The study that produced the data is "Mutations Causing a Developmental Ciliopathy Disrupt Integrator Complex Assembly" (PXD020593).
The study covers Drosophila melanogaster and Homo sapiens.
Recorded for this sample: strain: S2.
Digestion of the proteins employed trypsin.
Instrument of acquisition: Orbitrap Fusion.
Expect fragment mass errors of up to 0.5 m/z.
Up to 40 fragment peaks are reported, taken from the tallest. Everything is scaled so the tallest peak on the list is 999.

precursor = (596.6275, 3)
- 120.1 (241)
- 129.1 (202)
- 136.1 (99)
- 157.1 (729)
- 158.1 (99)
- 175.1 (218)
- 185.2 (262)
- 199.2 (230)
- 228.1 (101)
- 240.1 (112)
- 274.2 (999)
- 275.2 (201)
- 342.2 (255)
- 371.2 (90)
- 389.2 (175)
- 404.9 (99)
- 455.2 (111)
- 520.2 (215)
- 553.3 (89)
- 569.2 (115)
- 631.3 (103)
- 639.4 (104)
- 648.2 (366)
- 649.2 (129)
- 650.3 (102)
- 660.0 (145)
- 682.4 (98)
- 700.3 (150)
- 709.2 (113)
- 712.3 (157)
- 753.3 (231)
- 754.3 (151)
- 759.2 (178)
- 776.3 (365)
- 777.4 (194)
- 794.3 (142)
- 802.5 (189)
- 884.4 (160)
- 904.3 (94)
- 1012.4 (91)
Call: ALFGHLNMQQQMDVR, confident
Chemical formula: C76H122N24O22S2
Theoretical neutral mass: 1786.8607 Da
Precursor error: -0.0 ppm
Bond coverage: 9 of 14
Source protein: Tumor-supressor protein (l(3)mbt, O76931)
Taxon: Drosophila melanogaster
Order not shown by the fragments: A1-L2, F3-L6, M12-D13
Fragment matches:
274.2 → y2
157.1 → a2 or y1-H2O
648.2 → y5
776.3 → y6
185.2 → b2
120.1 → immonium F
753.3 → b7
175.1 → y1
520.2 → y4
777.4 → y6 iso1
802.5 → y13^2
389.2 → y3 or b4
884.4 → b8
700.3 → y11^2 or b12^2
649.2 → y5 iso1
639.4 → b6
631.3 → y5-NH3
904.3 → y7
1012.4 → b9
371.2 → b4-H2O or y3-H2O